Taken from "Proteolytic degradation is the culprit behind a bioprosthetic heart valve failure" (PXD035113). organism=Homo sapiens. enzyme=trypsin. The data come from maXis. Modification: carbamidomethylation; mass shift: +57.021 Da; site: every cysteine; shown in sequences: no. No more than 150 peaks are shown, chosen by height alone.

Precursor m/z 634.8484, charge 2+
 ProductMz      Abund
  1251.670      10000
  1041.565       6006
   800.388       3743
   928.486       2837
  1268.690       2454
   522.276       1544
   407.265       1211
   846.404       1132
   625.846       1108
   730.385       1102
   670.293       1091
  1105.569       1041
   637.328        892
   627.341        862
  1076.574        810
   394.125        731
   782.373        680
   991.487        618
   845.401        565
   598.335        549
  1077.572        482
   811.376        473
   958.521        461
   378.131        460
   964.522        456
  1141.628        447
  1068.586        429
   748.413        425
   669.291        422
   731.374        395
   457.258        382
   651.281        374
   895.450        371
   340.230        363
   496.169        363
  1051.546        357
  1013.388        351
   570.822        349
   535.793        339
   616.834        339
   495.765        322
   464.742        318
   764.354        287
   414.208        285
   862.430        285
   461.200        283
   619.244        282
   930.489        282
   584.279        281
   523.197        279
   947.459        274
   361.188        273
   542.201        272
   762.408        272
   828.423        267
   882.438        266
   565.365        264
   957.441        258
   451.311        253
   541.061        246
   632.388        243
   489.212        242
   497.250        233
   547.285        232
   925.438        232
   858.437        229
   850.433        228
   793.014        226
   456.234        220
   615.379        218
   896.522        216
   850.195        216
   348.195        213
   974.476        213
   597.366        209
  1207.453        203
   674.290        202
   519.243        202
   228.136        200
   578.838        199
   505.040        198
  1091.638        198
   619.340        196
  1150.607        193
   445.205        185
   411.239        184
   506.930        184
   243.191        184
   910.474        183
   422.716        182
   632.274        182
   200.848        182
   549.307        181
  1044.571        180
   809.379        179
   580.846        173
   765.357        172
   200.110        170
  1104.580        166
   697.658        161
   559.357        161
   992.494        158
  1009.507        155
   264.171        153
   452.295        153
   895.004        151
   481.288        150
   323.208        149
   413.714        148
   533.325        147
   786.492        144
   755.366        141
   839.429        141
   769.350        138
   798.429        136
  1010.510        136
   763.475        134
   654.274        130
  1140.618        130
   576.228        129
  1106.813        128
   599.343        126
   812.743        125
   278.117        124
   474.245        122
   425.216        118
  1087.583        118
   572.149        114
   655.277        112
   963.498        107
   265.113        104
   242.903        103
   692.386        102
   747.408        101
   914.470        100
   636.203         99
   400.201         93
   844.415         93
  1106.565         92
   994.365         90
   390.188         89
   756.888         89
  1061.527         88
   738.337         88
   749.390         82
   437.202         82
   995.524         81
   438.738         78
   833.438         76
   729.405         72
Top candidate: QVLKYDDFLK
Estimated confidence: firm, 99%
Runners-up: none found
Theoretical neutral mass: 1267.6812 Da; Bonds covered: 8 of 9; Protein's organism: Homo sapiens; Observed mass: 1267.682 Da; Residues the ladder does not order: L9-K10
Identified fragments: 407.27 = y3, 637.33 = y5, 800.39 = y6, 928.49 = y7, 464.74 = y7 2+, 1041.57 = y8, 1140.62 = y9, 570.82 = y9 2+, 228.14 = b2, 632.39 = b5, 747.41 = b6, 862.43 = b7, 1009.51 = b8, 782.37 = y6-H2O, 910.47 = y7-H2O, 456.23 = y7-NH3 2+, 323.21 = b3-H2O, 451.31 = b4-H2O, 452.30 = b4-NH3, 729.41 = b6-H2O, 730.39 = b6-NH3, 844.42 = b7-H2O, 845.40 = b7-NH3, 422.72 = b7-H2O 2+, 991.49 = b8-H2O, 1104.58 = b9-H2O, 1105.57 = b9-NH3, 625.85 = p-H2O 2+, 1268.69 = p, 378.13 = internal DDF, 394.13 = internal YDD, 992.49 = b8-H2O M+1, 1010.51 = b8 M+1, 1106.57 = b9-NH3 M+1